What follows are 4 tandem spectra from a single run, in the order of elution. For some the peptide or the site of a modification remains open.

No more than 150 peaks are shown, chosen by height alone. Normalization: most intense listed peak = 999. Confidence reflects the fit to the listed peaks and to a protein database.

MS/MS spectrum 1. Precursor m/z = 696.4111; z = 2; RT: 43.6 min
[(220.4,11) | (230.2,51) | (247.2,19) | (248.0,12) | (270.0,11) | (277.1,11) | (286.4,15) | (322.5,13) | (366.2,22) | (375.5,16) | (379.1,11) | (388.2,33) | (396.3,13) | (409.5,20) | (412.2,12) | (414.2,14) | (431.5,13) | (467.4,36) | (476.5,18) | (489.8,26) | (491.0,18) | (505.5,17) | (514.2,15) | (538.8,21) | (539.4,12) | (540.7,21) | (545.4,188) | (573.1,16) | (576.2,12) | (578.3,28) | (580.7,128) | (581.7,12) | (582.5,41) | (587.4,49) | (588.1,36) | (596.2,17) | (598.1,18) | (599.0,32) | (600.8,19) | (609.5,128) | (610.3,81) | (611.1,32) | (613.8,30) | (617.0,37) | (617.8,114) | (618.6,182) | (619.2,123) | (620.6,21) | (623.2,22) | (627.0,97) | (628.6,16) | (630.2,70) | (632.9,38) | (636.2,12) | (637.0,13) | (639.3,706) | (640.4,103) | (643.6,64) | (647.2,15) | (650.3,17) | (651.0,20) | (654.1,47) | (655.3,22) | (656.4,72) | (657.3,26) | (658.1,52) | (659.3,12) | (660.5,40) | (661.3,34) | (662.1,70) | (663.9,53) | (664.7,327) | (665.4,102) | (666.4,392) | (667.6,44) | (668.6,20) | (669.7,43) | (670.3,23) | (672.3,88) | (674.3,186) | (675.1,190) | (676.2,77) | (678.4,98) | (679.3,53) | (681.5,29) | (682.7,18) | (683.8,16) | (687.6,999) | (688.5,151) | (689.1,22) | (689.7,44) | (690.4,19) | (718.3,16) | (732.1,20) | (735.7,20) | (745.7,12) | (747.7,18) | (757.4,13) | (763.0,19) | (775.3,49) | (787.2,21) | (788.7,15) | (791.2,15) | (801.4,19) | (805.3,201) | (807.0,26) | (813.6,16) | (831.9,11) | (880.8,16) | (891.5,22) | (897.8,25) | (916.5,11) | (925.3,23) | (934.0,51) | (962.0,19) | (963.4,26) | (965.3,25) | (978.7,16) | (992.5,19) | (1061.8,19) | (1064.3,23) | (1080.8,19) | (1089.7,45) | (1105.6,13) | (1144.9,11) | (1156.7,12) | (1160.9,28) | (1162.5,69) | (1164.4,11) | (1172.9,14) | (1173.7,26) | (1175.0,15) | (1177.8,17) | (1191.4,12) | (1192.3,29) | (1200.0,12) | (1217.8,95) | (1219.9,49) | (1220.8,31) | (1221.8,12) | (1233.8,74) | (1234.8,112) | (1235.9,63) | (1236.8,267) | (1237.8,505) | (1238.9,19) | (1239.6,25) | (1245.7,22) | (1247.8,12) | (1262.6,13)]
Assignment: (tmt)-K(tmt)STWQAGR
Assignment confidence: 0.75
Neutral mass: 1390.808 Da
Peaks accounted for:
- y7, 805.3
- b1, 587.4
- b2, 674.3
- b5, 1089.7
- b5++, 545.4
- b7, 1217.8
- b7++, 609.5
- b2-H2O, 656.4
- prec-H2O++, 687.6
- b2-H2O isotope, 657.3

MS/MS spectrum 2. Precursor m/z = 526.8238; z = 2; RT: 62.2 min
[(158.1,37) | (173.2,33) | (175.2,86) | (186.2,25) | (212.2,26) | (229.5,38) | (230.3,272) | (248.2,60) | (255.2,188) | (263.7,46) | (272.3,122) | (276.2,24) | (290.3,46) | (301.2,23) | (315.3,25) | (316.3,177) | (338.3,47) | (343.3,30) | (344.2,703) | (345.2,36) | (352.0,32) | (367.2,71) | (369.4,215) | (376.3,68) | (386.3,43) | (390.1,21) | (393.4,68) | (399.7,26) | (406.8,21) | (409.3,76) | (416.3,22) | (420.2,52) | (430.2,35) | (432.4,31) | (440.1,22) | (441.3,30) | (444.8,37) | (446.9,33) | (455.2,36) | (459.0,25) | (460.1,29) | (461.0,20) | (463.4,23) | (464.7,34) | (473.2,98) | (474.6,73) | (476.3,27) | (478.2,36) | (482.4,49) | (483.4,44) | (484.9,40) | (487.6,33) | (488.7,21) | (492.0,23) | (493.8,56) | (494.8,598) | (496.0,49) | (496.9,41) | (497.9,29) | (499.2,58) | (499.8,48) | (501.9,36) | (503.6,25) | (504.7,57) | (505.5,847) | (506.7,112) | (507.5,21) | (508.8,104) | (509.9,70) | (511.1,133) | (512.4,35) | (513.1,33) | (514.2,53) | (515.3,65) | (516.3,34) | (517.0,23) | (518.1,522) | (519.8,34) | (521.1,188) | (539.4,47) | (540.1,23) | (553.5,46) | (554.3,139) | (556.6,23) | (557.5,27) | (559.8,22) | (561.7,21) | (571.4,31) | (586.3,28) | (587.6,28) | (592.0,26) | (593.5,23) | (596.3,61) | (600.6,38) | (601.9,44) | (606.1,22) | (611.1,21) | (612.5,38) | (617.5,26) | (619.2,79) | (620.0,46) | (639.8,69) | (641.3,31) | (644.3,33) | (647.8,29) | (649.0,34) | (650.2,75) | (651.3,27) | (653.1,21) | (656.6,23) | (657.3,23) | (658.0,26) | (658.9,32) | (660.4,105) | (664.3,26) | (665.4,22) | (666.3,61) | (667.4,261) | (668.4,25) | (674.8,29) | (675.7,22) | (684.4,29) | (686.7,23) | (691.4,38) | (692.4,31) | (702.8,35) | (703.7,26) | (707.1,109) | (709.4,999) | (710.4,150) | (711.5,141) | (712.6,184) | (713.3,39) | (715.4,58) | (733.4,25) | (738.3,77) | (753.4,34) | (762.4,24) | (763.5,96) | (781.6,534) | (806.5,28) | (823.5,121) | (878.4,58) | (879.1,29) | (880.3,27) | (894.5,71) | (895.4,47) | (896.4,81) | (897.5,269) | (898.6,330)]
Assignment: (tmt)-NPILNPR
Assignment confidence: 0.95
Molecular formula: C44[13C]4H82N13[15N]O12
Error: -1.0 ppm
Share of listed intensity explained: 33%
Neutral mass: 1051.633 Da
Residues whose order the peaks leave open: none
Peaks accounted for:
- y1, 175.2
- y2, 272.3
- y3, 386.3
- y6, 709.4
- b1, 344.2
- b2, 441.3
- b3, 554.3
- b4, 667.4
- b5, 781.6
- y2-NH3, 255.2
- b5-H2O, 763.5
- a1, 316.3
- prec-H2O++, 518.1
- b4 isotope, 668.4
- y6 isotope, 710.4

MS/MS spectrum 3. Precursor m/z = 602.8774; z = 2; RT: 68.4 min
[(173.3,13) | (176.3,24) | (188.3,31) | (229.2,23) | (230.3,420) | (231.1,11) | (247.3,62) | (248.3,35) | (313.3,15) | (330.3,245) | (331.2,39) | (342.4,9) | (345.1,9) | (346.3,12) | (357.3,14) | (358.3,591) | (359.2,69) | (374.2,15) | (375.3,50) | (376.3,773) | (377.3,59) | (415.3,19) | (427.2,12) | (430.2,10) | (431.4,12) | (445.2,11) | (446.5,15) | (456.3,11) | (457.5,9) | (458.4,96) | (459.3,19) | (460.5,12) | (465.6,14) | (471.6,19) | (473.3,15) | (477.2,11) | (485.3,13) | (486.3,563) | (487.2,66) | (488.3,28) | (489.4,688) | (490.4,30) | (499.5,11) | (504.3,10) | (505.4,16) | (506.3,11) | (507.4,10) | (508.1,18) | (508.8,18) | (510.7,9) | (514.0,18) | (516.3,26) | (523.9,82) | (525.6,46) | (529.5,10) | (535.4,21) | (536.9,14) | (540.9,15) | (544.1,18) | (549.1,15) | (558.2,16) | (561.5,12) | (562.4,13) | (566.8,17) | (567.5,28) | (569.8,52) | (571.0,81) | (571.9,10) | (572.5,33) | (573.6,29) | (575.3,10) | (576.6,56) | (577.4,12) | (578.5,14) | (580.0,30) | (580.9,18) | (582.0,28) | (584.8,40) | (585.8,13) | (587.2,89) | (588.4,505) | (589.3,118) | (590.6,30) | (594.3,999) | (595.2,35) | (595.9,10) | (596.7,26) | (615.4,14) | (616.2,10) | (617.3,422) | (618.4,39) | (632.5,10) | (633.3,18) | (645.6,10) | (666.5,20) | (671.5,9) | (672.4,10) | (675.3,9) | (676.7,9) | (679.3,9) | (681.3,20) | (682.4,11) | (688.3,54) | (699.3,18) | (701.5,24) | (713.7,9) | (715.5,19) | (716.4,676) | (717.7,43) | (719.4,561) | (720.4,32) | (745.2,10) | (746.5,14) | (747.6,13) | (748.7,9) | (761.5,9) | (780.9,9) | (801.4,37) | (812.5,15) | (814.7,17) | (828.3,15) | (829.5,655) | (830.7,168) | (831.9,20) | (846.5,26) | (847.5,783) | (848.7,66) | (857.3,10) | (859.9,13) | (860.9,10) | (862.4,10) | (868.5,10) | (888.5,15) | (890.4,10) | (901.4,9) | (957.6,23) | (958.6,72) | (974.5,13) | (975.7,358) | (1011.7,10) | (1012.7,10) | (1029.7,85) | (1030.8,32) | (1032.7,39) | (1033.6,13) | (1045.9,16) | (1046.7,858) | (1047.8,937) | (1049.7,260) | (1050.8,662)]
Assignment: unidentified
Neutral mass: 1203.740 Da

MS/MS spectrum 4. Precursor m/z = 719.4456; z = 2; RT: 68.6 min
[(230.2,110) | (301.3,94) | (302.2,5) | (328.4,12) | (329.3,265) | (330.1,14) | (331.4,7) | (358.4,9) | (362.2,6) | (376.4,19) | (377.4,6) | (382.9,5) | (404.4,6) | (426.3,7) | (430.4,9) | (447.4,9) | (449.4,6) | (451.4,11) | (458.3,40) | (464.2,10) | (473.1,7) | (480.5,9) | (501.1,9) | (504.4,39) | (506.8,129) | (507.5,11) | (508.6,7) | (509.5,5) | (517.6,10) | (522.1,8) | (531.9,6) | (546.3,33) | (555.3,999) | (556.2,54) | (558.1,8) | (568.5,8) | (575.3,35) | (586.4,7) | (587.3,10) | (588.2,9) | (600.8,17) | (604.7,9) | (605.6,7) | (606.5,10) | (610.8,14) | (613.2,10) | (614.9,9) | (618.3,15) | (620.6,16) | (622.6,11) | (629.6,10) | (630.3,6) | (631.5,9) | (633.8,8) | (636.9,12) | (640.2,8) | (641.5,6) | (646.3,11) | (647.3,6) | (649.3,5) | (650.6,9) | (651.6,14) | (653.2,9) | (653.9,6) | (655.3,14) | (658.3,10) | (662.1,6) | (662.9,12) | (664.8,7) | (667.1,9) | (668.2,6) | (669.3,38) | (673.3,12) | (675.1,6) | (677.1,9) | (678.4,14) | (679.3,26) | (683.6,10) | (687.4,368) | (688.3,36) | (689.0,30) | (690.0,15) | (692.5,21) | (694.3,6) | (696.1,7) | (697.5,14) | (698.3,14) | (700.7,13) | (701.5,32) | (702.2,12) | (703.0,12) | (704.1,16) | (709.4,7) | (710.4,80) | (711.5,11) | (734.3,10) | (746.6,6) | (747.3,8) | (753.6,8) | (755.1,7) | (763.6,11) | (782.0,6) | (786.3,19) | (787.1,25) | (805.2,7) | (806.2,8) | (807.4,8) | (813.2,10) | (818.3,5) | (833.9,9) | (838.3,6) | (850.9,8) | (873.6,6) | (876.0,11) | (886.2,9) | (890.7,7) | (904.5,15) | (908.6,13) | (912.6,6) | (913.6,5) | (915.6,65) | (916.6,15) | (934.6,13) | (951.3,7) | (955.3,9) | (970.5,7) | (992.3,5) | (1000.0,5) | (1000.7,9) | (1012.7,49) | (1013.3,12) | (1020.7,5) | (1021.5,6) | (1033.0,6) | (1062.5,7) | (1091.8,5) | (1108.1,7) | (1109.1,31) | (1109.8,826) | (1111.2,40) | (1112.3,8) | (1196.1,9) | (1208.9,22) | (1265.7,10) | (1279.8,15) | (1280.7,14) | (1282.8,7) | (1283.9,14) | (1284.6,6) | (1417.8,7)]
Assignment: (tmt)-VPPPATAAGAK(tmt)
Assignment confidence: 0.95
Molecular formula: C60[13C]8H114N14[15N]2O17
Error: +0.7 ppm
Share of listed intensity explained: 55%
Neutral mass: 1436.877 Da
Residues whose order the peaks leave open: P4-A7, G9-K11
Peaks accounted for:
- y3, 504.4
- y4, 575.3
- y8, 915.6
- y8++, 458.3
- y9, 1012.7
- y9++, 506.8
- y10, 1109.8
- y10++, 555.3
- b1, 329.3
- y10-H2O++, 546.3
- a1, 301.3

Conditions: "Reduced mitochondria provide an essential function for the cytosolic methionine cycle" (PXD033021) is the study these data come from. This one is from Paratrimastix pyriformis. Sample details: material: cells; tmt channels: differential centrifugation subcellular fractions (LOPIT). Cleavage enzyme: trypsin. These are CID spectra acquired on Orbitrap Fusion. Fragments were measured at unit resolution, so match them within 0.5 m/z.